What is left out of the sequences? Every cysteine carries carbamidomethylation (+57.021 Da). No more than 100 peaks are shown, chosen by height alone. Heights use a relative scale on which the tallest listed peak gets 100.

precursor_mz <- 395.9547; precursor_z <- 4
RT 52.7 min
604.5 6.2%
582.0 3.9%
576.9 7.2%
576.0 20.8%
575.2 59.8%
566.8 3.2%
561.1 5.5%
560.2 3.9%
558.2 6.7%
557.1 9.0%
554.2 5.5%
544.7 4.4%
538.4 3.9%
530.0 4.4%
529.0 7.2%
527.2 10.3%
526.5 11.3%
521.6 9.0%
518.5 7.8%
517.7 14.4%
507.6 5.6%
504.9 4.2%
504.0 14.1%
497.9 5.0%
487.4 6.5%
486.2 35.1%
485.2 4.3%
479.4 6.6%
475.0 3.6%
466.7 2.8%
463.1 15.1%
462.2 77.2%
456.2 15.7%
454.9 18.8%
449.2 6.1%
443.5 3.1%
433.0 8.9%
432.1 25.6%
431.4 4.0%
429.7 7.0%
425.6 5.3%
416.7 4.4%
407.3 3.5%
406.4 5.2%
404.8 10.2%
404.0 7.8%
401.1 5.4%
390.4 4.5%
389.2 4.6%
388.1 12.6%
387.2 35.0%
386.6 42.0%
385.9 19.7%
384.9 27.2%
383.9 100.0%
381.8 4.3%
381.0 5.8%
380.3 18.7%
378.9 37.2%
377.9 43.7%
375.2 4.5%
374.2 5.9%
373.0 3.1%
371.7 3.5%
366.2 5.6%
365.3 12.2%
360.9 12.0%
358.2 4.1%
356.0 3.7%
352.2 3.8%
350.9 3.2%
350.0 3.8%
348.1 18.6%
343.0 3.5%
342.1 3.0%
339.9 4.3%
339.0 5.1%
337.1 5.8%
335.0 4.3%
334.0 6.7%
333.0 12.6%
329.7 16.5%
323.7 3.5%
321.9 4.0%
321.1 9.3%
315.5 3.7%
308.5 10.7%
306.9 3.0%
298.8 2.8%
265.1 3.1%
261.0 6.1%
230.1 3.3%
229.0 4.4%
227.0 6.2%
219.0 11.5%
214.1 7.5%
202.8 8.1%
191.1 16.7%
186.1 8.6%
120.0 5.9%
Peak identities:
ion	m/z
y6++	404.8
y7++	462.2
y8++	527.2
y9++	575.2
y9+++	383.9
b2	219.0
b4	432.1
b6++	329.7
b7++	387.2
a2	191.1
b4 iso1	433.0
Suggested sequence: AFNVPEDIVHHFR [0.99]
PTMs: none; Monoisotopic mass: 1579.7896 Da; Precursor error: +0.1 ppm; Share of listed intensity explained: 33%; Bond coverage: 5 of 12; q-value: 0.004; Cleavage: one end was not made by the enzyme

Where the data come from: Proteolysis: trypsin. The fragments were produced by CID. Low-resolution MS/MS; allow 0.5 m/z on fragment masses.